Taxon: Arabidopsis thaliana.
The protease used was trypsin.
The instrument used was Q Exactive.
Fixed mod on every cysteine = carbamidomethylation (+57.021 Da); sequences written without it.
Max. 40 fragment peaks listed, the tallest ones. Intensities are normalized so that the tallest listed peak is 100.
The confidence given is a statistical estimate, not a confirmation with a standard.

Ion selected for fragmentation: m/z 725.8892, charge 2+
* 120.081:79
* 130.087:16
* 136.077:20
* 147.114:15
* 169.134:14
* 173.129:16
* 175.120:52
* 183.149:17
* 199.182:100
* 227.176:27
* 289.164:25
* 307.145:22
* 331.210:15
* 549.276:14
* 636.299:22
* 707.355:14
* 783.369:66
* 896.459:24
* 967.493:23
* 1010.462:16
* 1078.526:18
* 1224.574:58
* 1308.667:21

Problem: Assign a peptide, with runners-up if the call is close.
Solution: IIEQAIFSELCK - near certain

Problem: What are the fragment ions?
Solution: 147.11 [y1] | 307.15 [y2] | 549.28 [y4] | 636.30 [y5] | 783.37 [y6] | 896.46 [y7] | 967.49 [y8] | 1224.57 [y10] | 227.18 [b2] | 130.09 [y1-NH3] | 1078.53 [y9-NH3] | 199.18 [a2] | 120.08 [immonium F]